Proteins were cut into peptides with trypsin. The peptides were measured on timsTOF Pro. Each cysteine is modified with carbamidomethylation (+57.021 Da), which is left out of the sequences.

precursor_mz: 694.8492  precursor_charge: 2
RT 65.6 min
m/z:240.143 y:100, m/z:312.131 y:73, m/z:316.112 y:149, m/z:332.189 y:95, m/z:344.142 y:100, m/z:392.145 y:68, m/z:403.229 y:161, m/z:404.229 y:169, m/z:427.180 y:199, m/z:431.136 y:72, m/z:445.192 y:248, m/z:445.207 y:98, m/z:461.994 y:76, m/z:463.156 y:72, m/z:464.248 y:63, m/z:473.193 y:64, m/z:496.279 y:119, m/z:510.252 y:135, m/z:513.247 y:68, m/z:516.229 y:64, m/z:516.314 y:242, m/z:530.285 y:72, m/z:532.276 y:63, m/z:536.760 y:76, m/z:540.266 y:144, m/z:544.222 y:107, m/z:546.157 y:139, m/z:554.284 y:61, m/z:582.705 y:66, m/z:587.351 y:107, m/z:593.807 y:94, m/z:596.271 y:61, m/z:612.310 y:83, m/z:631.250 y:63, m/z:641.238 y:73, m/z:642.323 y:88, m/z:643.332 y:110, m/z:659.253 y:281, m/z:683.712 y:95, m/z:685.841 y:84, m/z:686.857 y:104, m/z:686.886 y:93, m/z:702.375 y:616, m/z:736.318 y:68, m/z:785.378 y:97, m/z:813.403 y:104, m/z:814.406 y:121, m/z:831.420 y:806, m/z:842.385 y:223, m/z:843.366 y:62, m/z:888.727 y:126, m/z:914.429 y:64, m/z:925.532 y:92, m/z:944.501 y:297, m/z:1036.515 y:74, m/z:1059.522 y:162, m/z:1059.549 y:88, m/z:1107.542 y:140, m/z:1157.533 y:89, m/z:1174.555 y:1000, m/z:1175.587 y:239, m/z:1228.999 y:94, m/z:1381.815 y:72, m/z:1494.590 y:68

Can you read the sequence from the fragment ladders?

The precursor at m/z 694.8492 with charge 2+ has a neutral mass of 1387.684 Da.

The y series is read from the C-terminus and starts from water plus a proton (19.018):
y? 332.189: +313.171 = a gap, not read here
y? 403.229: +71.040 = A
y? 516.314: +113.085 = L/I
y? 587.351: +71.037 = A
y? 702.375: +115.024 = D
y? 831.420: +129.045 = E
y? 944.501: +113.081 = L/I
y? 1059.522: +115.021 = D
y? 1174.555: +115.033 = D
Remainder from the last y ion to MH+: 214.14 = tentatively L/I + T, order unknown

Combined: [214.14]DDLEDALA[313.171]. These steps give only the mass of each gap. Read L as L or I.

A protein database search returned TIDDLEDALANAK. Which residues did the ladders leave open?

Gap 214.14 -> TI (214.132)
Gap 313.171 -> NAK (313.175)
Peptide mass: 1387.683 Da (calculated).

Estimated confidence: confident
Ion assignments:
316.112 EDA internal
332.189 y_3
344.142 IDD internal
403.229 y_4
427.180 b_4-H2O
445.192 b_4
464.248 y_9-NH3++
516.314 y_5
540.266 b_5-H2O
587.351 y_6
685.841 prec-H2O++
702.375 y_7
813.403 y_8-H2O
831.420 y_8
944.501 y_9
1059.522 y_10
1157.533 y_11-NH3
1174.555 y_11